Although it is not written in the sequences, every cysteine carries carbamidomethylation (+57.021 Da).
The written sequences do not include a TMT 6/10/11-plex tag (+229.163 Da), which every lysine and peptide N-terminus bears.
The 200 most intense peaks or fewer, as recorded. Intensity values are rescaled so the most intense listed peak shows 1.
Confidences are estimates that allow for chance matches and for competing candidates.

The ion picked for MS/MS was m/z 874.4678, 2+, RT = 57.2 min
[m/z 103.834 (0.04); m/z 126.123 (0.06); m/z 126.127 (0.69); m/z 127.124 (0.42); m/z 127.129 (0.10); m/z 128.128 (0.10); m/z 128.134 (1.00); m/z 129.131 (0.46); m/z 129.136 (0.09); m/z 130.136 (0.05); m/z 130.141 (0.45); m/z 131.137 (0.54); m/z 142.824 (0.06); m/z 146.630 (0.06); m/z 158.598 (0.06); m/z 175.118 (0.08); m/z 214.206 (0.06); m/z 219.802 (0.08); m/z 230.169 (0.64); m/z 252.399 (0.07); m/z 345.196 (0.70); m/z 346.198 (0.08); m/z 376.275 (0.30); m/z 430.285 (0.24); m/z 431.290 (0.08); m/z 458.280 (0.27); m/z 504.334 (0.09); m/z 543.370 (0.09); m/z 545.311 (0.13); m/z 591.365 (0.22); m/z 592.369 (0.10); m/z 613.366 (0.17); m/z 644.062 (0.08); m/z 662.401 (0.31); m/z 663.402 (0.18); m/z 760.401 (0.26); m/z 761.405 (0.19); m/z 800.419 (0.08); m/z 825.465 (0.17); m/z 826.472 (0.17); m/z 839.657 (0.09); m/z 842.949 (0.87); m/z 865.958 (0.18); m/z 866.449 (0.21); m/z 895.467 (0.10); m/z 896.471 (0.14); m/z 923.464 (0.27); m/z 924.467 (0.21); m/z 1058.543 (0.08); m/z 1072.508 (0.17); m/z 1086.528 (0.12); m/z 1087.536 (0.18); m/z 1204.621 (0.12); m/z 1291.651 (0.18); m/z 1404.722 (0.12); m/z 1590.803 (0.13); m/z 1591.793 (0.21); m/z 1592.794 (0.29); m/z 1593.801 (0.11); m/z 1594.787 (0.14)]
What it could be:
- DISTNYYASQK - secure, 99%
Modifications: only the fixed ones | Chemical formula: C72[13C]8H124N16[15N]2O25 | Error: +0.9 ppm | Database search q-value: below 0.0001 | Protein's organism: Felis catus | Stretches of unproven order: T4-N5
Assigned peaks: tag reporter 126.123 | tag reporter 126.127 | tag reporter 127.124 | tag reporter 127.129 | tag reporter 128.128 | tag reporter 128.134 | tag reporter 129.131 | tag reporter 129.136 | tag reporter 130.136 | tag reporter 130.141 | tag reporter 131.137 | whole tag 230.169 | b1 345.196 | b1 M+1 346.198 | y1 376.275 | a2 430.285 | a2 M+1 431.290 | b2 458.280 | y2 504.334 | b3 545.311 | y3 591.365 | y3 M+1 592.369 | y4 662.401 | y4 M+1 663.402 | b5 760.401 | b5 M+1 761.405 | y5 825.465 | y5 M+1 826.472 | parent-NH3++ 865.958 | a6 895.467 | b6 923.464 | b6 M+1 924.467 | b7 1086.528

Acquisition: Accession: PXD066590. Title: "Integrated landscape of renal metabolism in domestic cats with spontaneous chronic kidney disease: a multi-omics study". The sample is from Felis catus. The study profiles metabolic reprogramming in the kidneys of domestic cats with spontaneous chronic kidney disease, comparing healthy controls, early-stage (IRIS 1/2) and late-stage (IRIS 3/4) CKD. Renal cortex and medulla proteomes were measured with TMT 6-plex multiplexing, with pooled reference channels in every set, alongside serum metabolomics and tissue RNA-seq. The sample: material: kidney cortex. The enzyme used for digestion was trypsin. The measurements were made on Orbitrap Fusion Lumos.